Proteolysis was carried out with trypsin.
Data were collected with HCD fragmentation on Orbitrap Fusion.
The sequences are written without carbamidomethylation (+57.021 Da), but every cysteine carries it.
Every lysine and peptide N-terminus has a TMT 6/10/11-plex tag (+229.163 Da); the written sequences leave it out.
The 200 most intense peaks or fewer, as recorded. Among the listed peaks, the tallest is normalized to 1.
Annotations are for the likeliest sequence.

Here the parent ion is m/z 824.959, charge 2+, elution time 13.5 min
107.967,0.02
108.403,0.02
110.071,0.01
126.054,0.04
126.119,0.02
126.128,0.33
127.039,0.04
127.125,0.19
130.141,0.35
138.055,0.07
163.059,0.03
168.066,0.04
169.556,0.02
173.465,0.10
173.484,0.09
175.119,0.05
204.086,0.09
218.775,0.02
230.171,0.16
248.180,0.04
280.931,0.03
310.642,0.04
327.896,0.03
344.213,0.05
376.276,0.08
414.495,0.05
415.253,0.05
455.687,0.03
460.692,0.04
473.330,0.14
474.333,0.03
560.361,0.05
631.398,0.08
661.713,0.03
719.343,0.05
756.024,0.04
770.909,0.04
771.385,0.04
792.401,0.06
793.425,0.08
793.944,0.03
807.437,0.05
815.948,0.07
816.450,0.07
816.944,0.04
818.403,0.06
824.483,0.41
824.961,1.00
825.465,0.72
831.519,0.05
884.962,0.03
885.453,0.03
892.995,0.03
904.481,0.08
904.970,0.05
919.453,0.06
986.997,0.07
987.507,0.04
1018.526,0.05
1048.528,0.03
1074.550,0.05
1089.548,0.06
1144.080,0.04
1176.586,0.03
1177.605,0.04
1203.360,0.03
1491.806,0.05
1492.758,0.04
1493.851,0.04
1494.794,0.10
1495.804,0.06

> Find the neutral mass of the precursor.
First m/z − 1.00728, then × 2: 1647.903 Da.

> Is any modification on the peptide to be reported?
None.

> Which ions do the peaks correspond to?
376.276 -> y1 +K, 473.330 -> y2 +P, 560.361 -> y3 +S, 631.398 -> y4 +A, 831.519 -> y6 +TV, 344.213 -> b1 +N, 415.253 -> b2 +A, 719.343 -> b5 +GCS, 818.403 -> b6 +V, 919.453 -> b7 +T, 1018.526 -> b8 +V, 1089.548 -> b9 +A, 1176.586 -> b10 +S, 815.948 -> prec-H2O++, 824.961 -> prec++, 230.171 -> whole tag, 126.119 -> reporter ion, 126.128 -> reporter ion, 127.125 -> reporter ion, 130.141 -> reporter ion, 474.333 -> y2 isotope, 816.450 -> prec-H2O++ isotope, 825.465 -> prec++ isotope

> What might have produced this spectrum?
NAGCSVTVASPK [very strong]

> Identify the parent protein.
DJ-1/PfpI domain-containing protein (CHLRE_10g428950v5, A0A2K3D9Q4), residues 68 to 79.

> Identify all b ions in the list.
b1, b2, b5, b6, b7, b8, b9 and b10.

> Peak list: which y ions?
y1, y2, y3, y4 and y6.